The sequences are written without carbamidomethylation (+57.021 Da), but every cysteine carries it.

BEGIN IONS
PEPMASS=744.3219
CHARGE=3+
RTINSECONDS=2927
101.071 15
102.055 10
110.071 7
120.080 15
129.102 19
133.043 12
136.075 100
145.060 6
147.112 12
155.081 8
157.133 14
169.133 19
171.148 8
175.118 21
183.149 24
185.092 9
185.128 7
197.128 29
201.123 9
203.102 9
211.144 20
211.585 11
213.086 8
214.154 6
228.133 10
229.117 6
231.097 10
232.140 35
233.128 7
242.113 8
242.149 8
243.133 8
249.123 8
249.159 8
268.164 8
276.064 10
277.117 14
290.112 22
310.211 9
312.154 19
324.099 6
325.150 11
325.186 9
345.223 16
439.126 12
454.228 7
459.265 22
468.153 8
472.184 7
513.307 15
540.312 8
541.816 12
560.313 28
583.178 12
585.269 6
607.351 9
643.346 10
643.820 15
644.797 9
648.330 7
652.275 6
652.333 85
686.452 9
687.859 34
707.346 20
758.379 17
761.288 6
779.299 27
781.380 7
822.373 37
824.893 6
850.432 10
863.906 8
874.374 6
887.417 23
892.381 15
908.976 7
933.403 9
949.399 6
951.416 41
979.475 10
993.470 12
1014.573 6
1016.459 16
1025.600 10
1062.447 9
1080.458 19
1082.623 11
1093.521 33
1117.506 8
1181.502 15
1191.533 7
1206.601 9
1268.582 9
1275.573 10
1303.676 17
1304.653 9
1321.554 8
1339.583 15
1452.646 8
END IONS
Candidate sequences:
* GSYCDPVLGTTEEDM(ox)TNLGR: confident
PTMs: oxidation on M15
Precursor mass error: -3.6 ppm
Explained intensity: 47%
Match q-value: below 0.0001
Measured neutral mass: 2229.944 Da
Order not fixed by the main ion series: G1-S2, Y3-C4, P6-V7
Annotation: {"y1": 175.118, "y2": 232.140, "y3": 345.223, "y4": 459.265, "y5": 560.313, "y6": 707.346, "y7": 822.373, "y8": 951.416, "y9": 1080.458, "y10": 1181.502, "y12": 1339.583, "y13": 1452.646, "y15²⁺": 824.893, "b2": 145.060, "b4": 468.153, "b5": 583.178, "b7": 779.299, "b8": 892.381, "b9": 949.399, "y6-CH4SO": 643.346, "y7-CH4SO": 758.379, "y8-CH4SO": 887.417, "y8-H2O": 933.403, "y9-CH4SO": 1016.459, "y9-H2O": 1062.447, "y10-CH4SO": 1117.506, "y12-CH4SO": 1275.573, "y12-H2O": 1321.554, "b3-H2O": 290.112, "b7-H2O": 761.288, "b8-H2O": 874.374, "internal PVL": 310.211, "internal DPV": 312.154, "internal YCD": 439.126, "internal CDPV": 472.184, "E immonium": 102.055, "C(cam) immonium": 133.043, "Y immonium": 136.075}
Probable co-eluting peptide: AIPLNENEGLYVR, charge 2, m/z 744.40; its peaks: b2 185.128, y5 607.351, y7 850.432, y8 979.475, y9 1093.521, y10 1206.601

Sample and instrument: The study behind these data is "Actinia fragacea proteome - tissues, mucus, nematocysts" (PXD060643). Taxonomy: Actinia fragacea. The digesting enzyme was trypsin. MS/MS acquired on Q Exactive HF.